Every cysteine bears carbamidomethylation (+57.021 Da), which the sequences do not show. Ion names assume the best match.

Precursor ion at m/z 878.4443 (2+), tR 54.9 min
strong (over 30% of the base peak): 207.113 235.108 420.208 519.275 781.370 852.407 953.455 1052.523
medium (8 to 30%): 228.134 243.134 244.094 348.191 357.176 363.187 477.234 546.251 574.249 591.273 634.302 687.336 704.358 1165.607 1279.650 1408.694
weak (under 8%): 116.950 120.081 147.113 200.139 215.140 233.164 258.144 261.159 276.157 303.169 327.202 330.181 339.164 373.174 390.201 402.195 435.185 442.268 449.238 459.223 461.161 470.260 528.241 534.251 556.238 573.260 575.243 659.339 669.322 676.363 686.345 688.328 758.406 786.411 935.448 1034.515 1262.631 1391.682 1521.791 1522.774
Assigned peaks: 147.113 [y(1) +K] | 276.157 [y(2) +E] | 363.187 [y(3) +S] | 420.208 [y(4) +G] | 519.275 [y(5) +V] | 634.302 [y(6) +D] | 781.370 [y(7) +F] | 852.407 [y(8) +A] | 953.455 [y(9) +T] | 1052.523 [y(10) +V] | 1165.607 [y(11) +L] | 1279.650 [y(12) +N] | 1408.694 [y(13) +E] | 235.108 [b(2) +SF] | 348.191 [b(3) +L] | 477.234 [b(4) +E] | 591.273 [b(5) +N] | 704.358 [b(6) +L] | 258.144 [y(2)-18] | 402.195 [y(4)-18] | 935.448 [y(9)-18] | 1034.515 [y(10)-18] | 1262.631 [y(12)-17] | 330.181 [b(3)-18] | 459.223 [b(4)-18] | 573.260 [b(5)-18] | 574.249 [b(5)-17] | 686.345 [b(6)-18] | 687.336 [b(6)-17] | 207.113 [a(2)] | 449.238 [a(4)] | 676.363 [a(6)] | 200.139 [int NL-28] | 215.140 [int LE-28] | 228.134 [int NL] | 233.164 [int FL-28] | 243.134 [int LE] | 244.094 [int EN] | 261.159 [int FL] | 327.202 [int NLV] | 339.164 [int LEN-18] | 357.176 [int LEN] | 373.174 [int VGSE] | 390.201 [int FLE] | 435.185 [int TAFD] | 470.260 [int LENL] | 120.081 [immonium F]
Ranked matches:
* SFLENLVTAFDVGSEK	99%
Modified residues: none | Formula: C79H122N18O27 | Error: +0.8 ppm | Bonds covered: 14 of 15 | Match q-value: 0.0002 | Protein: Collagen alpha-1(XIV) chain (COL14A1, E1BA17) | Organism: Bos taurus | Precursor neutral mass: 1754.874 Da

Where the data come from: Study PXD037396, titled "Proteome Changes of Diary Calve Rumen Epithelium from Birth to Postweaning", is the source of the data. Organism: Bos taurus. Sample conditions: strain: Holstein; material: rumen epithelium. The protein sample was treated with trypsin for digestion. Which instrument and fragmentation? Q Exactive HF and HCD.